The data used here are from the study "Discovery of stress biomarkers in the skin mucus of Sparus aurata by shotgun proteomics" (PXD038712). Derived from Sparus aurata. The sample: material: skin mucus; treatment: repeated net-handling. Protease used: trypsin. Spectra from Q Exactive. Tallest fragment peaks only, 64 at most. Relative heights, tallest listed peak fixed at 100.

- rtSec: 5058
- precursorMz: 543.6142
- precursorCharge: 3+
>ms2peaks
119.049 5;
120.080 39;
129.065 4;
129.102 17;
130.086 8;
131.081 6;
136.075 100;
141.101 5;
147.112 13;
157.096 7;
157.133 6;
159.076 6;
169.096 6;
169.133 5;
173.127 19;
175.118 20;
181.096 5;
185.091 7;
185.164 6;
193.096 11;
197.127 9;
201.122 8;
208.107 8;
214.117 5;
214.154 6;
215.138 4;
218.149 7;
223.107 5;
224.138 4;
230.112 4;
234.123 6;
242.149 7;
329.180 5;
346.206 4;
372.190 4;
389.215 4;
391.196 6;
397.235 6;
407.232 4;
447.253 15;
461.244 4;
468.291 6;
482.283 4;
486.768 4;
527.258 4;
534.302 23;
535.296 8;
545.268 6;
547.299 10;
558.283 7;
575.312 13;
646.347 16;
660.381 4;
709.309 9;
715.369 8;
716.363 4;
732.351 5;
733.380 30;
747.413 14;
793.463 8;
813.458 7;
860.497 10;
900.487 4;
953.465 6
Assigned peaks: y1 +K at 147.112, y2 +A at 218.149, y3 +Q at 346.206, y4 +T at 447.253, y5 +Q at 575.312, y6 +A at 646.347, y9 +GYS at 953.465, b2 +QL at 242.149, b3 +F at 389.215, b7 at 733.380, y1-H2O at 129.102, y1-NH3 at 130.086, y2-NH3 at 201.122, y3-NH3 at 329.180, y5-NH3 at 558.283, b2-H2O at 224.138, b3-NH3 at 372.190, b5-H2O at 545.268, b7-H2O at 715.369, b7-NH3 at 716.363, a2 at 214.154, internal SA-CO at 131.081, internal SA at 159.076, internal QT at 230.112, imm(F) at 120.080, imm(Y) at 136.075
Assignment: QLFSSLGYSAQTQAK, probability 99%
Modified residues: none
Formula: C72H113N19O24
Precursor mass error: +0.1 ppm
Bond coverage: 10 of 14
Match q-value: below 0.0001
Order taken from the database: Q1-L2, S4-L6, Y8-S9